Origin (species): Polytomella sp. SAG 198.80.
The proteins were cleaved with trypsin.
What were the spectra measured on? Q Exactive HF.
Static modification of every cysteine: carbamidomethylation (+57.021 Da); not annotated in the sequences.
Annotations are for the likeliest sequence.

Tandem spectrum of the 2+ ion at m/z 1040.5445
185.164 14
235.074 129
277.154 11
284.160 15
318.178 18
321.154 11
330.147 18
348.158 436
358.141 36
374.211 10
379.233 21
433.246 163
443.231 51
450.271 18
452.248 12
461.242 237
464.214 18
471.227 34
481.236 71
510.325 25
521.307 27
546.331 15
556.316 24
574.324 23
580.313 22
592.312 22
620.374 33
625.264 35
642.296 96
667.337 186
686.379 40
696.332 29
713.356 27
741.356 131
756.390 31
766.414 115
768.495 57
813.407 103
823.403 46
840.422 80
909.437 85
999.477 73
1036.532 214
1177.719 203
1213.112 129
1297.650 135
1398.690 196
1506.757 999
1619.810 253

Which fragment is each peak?
318.178 y3
481.236 y4
580.313 y5
667.337 y6
766.414 y7
1036.532 y10
1506.757 y14
235.074 b2
348.158 b3
461.242 b4
574.324 b5
464.214 y4-17
284.160 b3-64
330.147 b3-18
443.231 b4-18
510.325 b5-64
556.316 b5-18
1297.650 b12-17
433.246 a4
546.331 a5
358.141 int. PEM
374.211 int. M(ox)LI
471.227 int. IPEM

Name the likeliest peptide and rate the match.
SM(ox)LIIPEMIGNVVSVYNGK (99%)

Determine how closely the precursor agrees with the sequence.
The expected m/z is 1040.5445, making the error 0.0 ppm.

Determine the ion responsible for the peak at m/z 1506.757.
The signal at m/z 1506.757 corresponds to y14, namely the last 14 residues (PEMIGNVVSVYNGK), charge 1+.